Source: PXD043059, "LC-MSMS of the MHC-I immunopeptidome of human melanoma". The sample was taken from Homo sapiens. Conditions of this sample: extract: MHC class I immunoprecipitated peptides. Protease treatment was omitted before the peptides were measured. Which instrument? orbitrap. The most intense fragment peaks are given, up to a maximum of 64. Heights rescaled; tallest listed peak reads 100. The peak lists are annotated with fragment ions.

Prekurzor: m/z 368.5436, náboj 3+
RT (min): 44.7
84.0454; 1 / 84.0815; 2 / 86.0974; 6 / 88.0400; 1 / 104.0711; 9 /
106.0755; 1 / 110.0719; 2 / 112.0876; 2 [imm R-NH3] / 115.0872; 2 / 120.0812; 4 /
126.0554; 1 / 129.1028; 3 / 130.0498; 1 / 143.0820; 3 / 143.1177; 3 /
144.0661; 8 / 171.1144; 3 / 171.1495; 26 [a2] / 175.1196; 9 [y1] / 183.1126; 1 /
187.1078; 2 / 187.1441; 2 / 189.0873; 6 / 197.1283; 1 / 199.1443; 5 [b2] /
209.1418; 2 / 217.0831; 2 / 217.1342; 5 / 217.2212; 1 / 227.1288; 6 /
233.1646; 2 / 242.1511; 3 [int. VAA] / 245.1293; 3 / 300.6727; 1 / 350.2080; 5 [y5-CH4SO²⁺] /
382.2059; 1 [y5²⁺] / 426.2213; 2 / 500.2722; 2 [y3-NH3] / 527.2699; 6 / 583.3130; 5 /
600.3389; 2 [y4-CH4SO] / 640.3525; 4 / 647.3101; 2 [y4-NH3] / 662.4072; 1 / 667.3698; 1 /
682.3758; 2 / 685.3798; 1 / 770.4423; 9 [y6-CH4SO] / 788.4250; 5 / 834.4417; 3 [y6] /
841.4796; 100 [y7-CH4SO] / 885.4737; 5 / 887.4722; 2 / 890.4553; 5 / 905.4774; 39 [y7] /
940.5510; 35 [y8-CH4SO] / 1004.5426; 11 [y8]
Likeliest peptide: VVAAVM[Oxidation]WRR
How sure: 99%
Lower-ranked matches: none
Modified residues: oxidation on M6; Elemental formula: C49H82N16O11S; Intensity explained: 67%; Protein: HLA class I histocompatibility antigen, A alpha chain (HLA-A, P04439); Observed mass: 1102.609 Da